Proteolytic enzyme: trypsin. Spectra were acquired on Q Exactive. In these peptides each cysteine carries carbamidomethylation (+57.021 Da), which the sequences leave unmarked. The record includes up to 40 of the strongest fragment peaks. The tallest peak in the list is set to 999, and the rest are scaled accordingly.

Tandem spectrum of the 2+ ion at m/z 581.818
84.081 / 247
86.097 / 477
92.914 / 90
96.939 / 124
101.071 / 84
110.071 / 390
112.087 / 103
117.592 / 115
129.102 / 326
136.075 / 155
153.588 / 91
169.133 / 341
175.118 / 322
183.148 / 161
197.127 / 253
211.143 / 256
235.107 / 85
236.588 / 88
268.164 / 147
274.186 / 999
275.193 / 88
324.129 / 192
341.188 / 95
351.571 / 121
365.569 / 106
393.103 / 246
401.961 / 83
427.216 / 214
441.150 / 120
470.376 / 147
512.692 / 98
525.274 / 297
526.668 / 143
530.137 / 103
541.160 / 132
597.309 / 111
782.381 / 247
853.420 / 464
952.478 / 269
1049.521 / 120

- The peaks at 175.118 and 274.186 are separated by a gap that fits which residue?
  The spacing comes out at 99.068. That corresponds to valine (V), residue mass 99.068.

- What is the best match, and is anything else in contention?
  IPVAGQHADVR
Estimated confidence: high, 99%

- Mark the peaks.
  86.10  immonium L/I
101.07  immonium Q
110.07  immonium H
112.09  immonium R-NH3
169.13  PV-CO internal
175.12  y1+
183.15  a2+
197.13  PV internal
211.14  b2+
268.16  PVA internal
274.19  y2+
324.13  HAD internal
427.22  y8++
525.27  y10++
597.31  y5+
782.38  y7+
853.42  y8+
952.48  y9+

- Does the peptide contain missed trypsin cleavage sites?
  Missed sites: 0.

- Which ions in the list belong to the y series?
  y1, y2, y5, y7, y8, y9 and y10.

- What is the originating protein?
  Glycogen synthase (glgA, A0A0K2GFS6), residues 71 to 81.

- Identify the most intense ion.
  m/z 274.186 is identified as y2+, representing the last 2 residues (VR), charge 1+.